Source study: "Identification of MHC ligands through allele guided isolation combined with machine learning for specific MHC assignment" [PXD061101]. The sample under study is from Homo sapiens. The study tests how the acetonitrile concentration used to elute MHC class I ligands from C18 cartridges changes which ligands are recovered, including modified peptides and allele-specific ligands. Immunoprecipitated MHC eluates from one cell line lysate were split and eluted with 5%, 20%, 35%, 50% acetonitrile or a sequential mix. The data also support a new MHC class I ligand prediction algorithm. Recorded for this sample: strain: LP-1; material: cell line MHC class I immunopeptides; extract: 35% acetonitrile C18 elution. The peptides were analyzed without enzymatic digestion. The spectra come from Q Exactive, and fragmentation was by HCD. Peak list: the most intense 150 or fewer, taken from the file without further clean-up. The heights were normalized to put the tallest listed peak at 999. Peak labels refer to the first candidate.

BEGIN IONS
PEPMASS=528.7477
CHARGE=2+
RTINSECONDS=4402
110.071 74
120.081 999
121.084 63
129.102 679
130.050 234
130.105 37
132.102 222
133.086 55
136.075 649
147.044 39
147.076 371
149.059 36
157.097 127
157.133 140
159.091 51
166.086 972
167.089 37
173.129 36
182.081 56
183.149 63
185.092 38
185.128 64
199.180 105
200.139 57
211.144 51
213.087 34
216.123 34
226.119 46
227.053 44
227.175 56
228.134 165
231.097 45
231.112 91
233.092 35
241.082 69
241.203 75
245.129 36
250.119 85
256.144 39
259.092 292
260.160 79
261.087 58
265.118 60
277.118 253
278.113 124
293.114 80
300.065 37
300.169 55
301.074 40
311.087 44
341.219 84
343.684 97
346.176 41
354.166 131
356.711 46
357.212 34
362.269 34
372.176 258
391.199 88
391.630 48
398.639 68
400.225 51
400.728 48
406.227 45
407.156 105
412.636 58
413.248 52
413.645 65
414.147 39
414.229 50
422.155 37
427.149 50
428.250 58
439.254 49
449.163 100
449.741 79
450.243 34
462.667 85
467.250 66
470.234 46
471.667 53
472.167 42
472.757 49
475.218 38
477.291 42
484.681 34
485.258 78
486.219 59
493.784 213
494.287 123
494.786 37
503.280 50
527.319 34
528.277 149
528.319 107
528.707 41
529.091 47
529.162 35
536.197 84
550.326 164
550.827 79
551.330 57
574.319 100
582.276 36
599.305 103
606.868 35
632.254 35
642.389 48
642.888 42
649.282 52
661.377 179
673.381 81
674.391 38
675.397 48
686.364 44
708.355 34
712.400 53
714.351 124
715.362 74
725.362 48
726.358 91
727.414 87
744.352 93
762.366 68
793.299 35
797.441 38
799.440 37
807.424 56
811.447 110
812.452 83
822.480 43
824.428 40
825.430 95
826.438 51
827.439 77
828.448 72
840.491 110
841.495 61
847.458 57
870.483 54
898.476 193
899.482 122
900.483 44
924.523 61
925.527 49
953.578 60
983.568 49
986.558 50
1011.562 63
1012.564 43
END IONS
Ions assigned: [(120.081, "Imm-F"), (166.086, "y1"), (136.075, "Imm-Y"), (259.092, "b2"), (372.176, "b3"), (277.118, "y2-18"), (354.166, "b3-18"), (407.156, "NYE internal"), (599.305, "b5"), (744.352, "b6-18"), (391.199, "INY internal"), (341.219, "IIN internal"), (485.258, "b4"), (241.082, "b2-18"), (762.366, "b6"), (467.250, "b4-18"), (121.084, "Imm-F 13C"), (231.097, "a2"), (167.089, "y1 13C"), (582.276, "b5-17")]
Peptide: EEIINYEF - almost certain, 98%
Modifications: none
Calculated monoisotopic mass: 1055.4811 Da
Explained intensity: 32%
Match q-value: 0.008
Protein's organism: Homo sapiens
Neutral mass: 1055.481 Da